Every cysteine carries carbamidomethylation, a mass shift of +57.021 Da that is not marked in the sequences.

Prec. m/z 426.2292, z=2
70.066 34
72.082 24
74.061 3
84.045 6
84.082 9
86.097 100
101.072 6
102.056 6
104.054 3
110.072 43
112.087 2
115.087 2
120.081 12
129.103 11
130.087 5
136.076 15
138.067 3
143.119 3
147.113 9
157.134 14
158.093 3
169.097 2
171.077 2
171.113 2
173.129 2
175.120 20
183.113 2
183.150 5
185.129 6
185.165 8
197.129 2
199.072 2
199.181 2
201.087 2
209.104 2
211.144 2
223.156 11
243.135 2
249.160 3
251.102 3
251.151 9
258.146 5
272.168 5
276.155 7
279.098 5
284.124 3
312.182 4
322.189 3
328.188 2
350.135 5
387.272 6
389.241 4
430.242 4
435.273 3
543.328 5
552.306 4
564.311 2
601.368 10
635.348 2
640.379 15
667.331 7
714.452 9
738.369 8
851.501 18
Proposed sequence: LADYLEK
How sure: 99%
Modifications: none
Chemical formula: C39H62N8O13
Monoisotopic mass: 850.4436 Da
Share of listed intensity explained: 41%
Cleavages seen: 6 of 6
From protein: TQXA domain-containing protein (SRIMR7_26685, A0ABY3Z6I0)
Location: 178-184
Explained peaks:
70.066 34 ?
72.082 24 ?
74.061 3 ?
84.045 6 E-H2O immonium
84.082 9 K-NH3 immonium
86.097 100 L/I immonium
101.072 6 ?
102.056 6 E immonium
104.054 3 ?
110.072 43 ?
112.087 2 ?
115.087 2 ?
120.081 12 ?
129.103 11 y1-H2O
130.087 5 y1-NH3
136.076 15 Y immonium
138.067 3 ?
143.119 3 ?
147.113 9 y1
157.134 14 a2
158.093 3 ?
169.097 2 ?
171.077 2 ?
171.113 2 ?
173.129 2 ?
175.120 20 ?
183.113 2 ?
183.150 5 ?
185.129 6 b2
185.165 8 ?
197.129 2 ?
199.072 2 ?
199.181 2 ?
201.087 2 ?
209.104 2 ?
211.144 2 ?
223.156 11 ?
243.135 2 ?
249.160 3 ?
251.102 3 ?
251.151 9 ?
258.146 5 y2-H2O
272.168 5 ?
276.155 7 y2
279.098 5 ?
284.124 3 ?
312.182 4 ?
322.189 3 ?
328.188 2 ?
350.135 5 internal ADY
387.272 6 ?
389.241 4 y3
430.242 4 ?
435.273 3 ?
543.328 5 ?
552.306 4 y4
564.311 2 ?
601.368 10 ?
635.348 2 ?
640.379 15 ?
667.331 7 y5
714.452 9 ?
738.369 8 y6
851.501 18 ?

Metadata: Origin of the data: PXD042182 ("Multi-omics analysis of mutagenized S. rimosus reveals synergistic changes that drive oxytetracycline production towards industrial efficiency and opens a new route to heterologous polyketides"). The specimen is from Streptomyces rimosus subsp. rimosus. Sample details: material: cells. Enzymatic digestion was performed using trypsin. The instrument used was Q Exactive HF. The software merged each recognised isotope cluster into one peak at charge 1.